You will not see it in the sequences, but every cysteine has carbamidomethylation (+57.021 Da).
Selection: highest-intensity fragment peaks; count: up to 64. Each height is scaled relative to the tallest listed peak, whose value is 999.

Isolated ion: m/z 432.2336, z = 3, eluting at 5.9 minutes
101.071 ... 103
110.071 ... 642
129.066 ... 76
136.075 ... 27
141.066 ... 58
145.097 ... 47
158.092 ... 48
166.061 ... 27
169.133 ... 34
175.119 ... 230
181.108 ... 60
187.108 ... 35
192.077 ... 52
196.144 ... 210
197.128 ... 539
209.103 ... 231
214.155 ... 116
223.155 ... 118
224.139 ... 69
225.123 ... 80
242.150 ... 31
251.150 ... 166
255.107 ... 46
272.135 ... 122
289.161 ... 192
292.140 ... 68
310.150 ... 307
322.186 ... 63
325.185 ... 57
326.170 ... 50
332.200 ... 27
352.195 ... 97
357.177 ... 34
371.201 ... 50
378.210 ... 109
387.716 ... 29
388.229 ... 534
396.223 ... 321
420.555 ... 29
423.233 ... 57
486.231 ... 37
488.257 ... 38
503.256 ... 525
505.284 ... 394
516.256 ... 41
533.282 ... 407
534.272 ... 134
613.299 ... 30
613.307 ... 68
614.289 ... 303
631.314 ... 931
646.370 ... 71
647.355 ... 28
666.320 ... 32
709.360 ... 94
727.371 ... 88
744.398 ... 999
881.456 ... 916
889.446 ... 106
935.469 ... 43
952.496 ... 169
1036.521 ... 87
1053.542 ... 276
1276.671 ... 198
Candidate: QLTAHLQDVNR (firm)
Modified residues: none
Elemental formula: C54H91N19O18
Precursor mass error: +0.0 ppm
Backbone bonds with an ion: 9 of 10
Measured neutral mass: 1293.679 Da
Order taken from the database: Q1-L2
Peaks accounted for:
- a1, 101.07
- imm H, 110.07
- y1-NH3, 158.09
- y1, 175.12
- int. AH-CO, 181.11
- int. AH, 209.10
- a2, 214.16
- int. HL-CO, 223.16
- b2-H2O, 224.14
- b2-NH3, 225.12
- b2, 242.15
- int. HL, 251.15
- y2-NH3, 272.14
- y2, 289.16
- int. TAH-H2O, 292.14
- int. TAH, 310.15
- int. AHL, 322.19
- b3-H2O, 325.19
- b3-NH3, 326.17
- int. LQD, 357.18
- y3-NH3, 371.20
- b7-H2O(2+), 387.72
- y3, 388.23
- b4-H2O, 396.22
- int. LTAH, 423.23
- y4-NH3, 486.23
- y4, 503.26
- b5-H2O, 533.28
- y5-H2O, 613.31
- y5-NH3, 614.29
- y5, 631.31
- b6-H2O, 646.37
- b6-NH3, 647.36
- y6-NH3, 727.37
- y6, 744.40
- y7, 881.46
- b8-H2O, 889.45
- y8-NH3, 935.47
- y8, 952.50
- y9-NH3, 1036.52
- y9, 1053.54

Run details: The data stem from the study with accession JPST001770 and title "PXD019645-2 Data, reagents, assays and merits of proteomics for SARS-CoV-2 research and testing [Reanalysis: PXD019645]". For digestion, trypsin was used. The peptides were measured on Orbitrap Fusion Lumos.